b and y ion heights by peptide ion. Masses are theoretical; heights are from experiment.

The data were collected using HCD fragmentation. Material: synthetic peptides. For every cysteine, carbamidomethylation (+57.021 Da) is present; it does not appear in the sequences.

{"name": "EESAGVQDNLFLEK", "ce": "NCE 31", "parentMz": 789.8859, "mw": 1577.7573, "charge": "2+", "ms2": [[1006.520, 100, "y8"], [1162.610, 77, "y10"], [536.308, 64, "y4"], [878.462, 60, "y7"], [259.092, 59, "b2"], [147.113, 57, "y1"], [389.239, 53, "y3"], [276.155, 43, "y2"], [763.435, 33, "y6"], [1320.679, 27, "y12"], [1105.589, 25, "y9"], [346.124, 21, "b3"], [1233.647, 19, "y11"], [474.183, 19, "b5"], [649.392, 11, "y5"], [573.251, 10, "b6"], [503.764, 8, "y8²⁺"], [553.298, 7, "y9²⁺"], [725.365, 6, "y13²⁺"], [417.162, 6, "b4"], [617.327, 2, "y11²⁺"], [1043.464, 1, "b10"], [930.380, 1, "b9"], [581.809, 1, "y10²⁺"]]}

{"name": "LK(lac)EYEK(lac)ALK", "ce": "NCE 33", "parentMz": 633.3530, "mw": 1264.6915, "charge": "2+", "ms2": [[952.499, 100, "y7"], [147.113, 72, "y1"], [823.456, 45, "y6"], [314.207, 40, "b2"], [531.350, 24, "y4"], [1152.615, 20, "y8"], [260.197, 19, "y2"], [660.393, 15, "y5"], [443.250, 15, "b3"], [331.234, 11, "y3"], [935.472, 8, "b6"], [576.811, 7, "y8²⁺"], [1006.509, 5, "b7"]]}

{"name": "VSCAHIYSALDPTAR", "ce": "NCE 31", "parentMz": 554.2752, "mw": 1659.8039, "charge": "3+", "ms2": [[444.257, 100, "y4"], [993.500, 21, "y9"], [559.283, 20, "y5"], [175.119, 16, "y1"], [222.632, 16, "y4²⁺"], [668.318, 12, "b6"], [672.367, 11, "y6"], [781.375, 9, "y14²⁺"], [830.437, 7, "y8"], [831.382, 7, "b7"], [187.108, 7, "b2"], [347.204, 6, "y3"], [743.405, 6, "y7"], [918.414, 4, "b8"], [657.844, 2, "y12²⁺"], [622.325, 2, "y11²⁺"], [989.451, 2, "b9"], [246.156, 2, "y2"], [1106.584, 2, "y10"], [416.195, 2, "b7²⁺"], [1217.562, 1, "b11"], [278.121, 1, "b5²⁺"], [347.138, 1, "b3"], [737.859, 1, "y13²⁺"], [372.206, 1, "y7²⁺"]]}

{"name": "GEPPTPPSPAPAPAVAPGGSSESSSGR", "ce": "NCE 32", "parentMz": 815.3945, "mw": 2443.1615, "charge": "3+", "ms2": [[1007.439, 100, "y11"], [175.119, 33, "y1"], [504.223, 33, "y11²⁺"], [910.386, 16, "y10"], [482.225, 15, "b5"], [1078.476, 15, "y12"], [1267.632, 14, "b14"], [539.742, 12, "y12²⁺"], [796.343, 10, "y8"], [1099.542, 8, "b12"], [709.311, 8, "y7"], [622.279, 7, "y6"], [673.321, 7, "y15²⁺"], [493.237, 6, "y5"], [319.172, 6, "y3"], [853.365, 6, "y9"], [381.177, 5, "b4"], [589.276, 5, "y13²⁺"], [1437.737, 4, "b16"], [355.159, 4, "y7²⁺"], [284.124, 4, "b3"], [187.071, 3, "b2"], [763.362, 3, "b8"], [1366.700, 3, "b15"], [1032.503, 3, "y23²⁺"], [1177.544, 3, "y13"], [232.140, 3, "y2"], [406.204, 3, "y4"], [981.979, 2, "y22²⁺"], [1248.582, 1, "y14"], [676.330, 1, "b7"], [931.452, 1, "b10"]]}

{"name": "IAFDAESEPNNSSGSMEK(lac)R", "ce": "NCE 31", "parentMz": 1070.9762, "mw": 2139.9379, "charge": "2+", "ms2": [[1278.574, 100, "y11"], [1494.649, 23, "y13"], [185.128, 14, "b2"], [504.278, 12, "y3"], [779.372, 12, "y6"], [866.404, 11, "y7"], [175.119, 11, "y1"], [639.791, 10, "y11²⁺"], [375.235, 10, "y2"], [647.304, 8, "b6"], [447.224, 7, "b4"], [953.436, 7, "y8"], [1623.692, 7, "y14"], [635.318, 6, "y4"], [863.378, 6, "b8"], [734.336, 6, "b7"], [1407.617, 5, "y12"], [1181.521, 5, "y10"], [722.350, 4, "y5"], [1067.479, 4, "y9"], [518.261, 3, "b5"], [332.197, 3, "b3"], [1694.729, 2, "y15"], [1809.756, 1, "y16"], [1014.434, 1, "y18²⁺"], [1506.634, 1, "b15"], [1275.549, 1, "b12"], [978.916, 1, "y17²⁺"], [847.868, 1, "y15²⁺"], [747.828, 1, "y13²⁺"], [1956.824, 1, "y17"]]}

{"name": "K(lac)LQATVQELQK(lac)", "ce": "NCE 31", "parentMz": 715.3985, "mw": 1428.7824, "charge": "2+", "ms2": [[988.531, 100, "y8"], [442.266, 91, "b3"], [314.207, 88, "b2"], [1116.589, 83, "y9"], [917.494, 66, "y7"], [717.378, 53, "y5"], [589.319, 53, "y4"], [459.251, 31, "y7²⁺"], [606.335, 28, "b10²⁺"], [816.446, 19, "y6"], [513.303, 16, "b4"], [219.134, 12, "y1"], [460.277, 7, "y3"], [970.520, 7, "b8"], [558.798, 6, "y9²⁺"], [615.340, 6, "y10²⁺"], [841.478, 4, "b7"]]}